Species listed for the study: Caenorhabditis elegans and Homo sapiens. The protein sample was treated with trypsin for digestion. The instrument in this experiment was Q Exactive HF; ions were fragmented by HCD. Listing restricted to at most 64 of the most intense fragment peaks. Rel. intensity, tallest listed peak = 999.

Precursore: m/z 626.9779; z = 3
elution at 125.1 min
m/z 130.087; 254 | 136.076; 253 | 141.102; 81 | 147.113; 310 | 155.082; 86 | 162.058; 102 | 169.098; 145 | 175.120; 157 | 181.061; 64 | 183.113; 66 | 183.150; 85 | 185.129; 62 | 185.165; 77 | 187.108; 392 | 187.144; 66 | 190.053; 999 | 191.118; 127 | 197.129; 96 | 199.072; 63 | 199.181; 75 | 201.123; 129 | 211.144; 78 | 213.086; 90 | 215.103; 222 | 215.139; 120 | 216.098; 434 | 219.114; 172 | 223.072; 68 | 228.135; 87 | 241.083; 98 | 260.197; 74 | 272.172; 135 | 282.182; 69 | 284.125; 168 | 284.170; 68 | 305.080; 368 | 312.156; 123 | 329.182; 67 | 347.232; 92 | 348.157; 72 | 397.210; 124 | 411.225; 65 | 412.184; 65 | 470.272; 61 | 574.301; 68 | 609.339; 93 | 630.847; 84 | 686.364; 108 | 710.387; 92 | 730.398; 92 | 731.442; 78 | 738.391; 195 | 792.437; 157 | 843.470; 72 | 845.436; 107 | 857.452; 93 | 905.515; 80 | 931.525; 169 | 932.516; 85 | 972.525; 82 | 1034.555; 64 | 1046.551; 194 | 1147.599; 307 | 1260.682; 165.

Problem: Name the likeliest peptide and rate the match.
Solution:
1) (+42.01)-M(+15.99)DVSQLTDAELRDSLK	secure

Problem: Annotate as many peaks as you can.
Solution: 147.113 = y1, 260.197 = y2, 347.232 = y3, 731.442 = y6, 931.525 = y8, 1046.551 = y9, 1147.599 = y10, 574.301 = y10++, 1260.682 = y11, 630.847 = y11++, 738.391 = y13++, 845.436 = y15++, 190.053 = b1, 305.080 = b2, 130.087 = y1-NH3, 686.364 = y12-NH3++, 241.083 = b2-CH4SO, 162.058 = a1, 169.098 = VS-H2O internal, 183.113 = SL-H2O internal, 187.108 = VS internal, 187.144 = LT-CO internal, 197.129 = LT-H2O internal, 201.123 = SL internal, 215.103 = DV internal, 215.139 = LT internal, 216.098 = SQ internal, 329.182 = SQL internal, 470.272 = AELR internal

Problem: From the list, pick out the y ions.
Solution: y1, y2, y3, y6, y8, y9, y10, y11, y13 and y15.

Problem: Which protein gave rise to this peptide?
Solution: Emerin homolog 1 (emr-1, O01971, Caenorhabditis elegans), residues 1 to 16.

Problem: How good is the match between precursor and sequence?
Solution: Since the calculated m/z is 626.9753, the error works out to +4.2 ppm.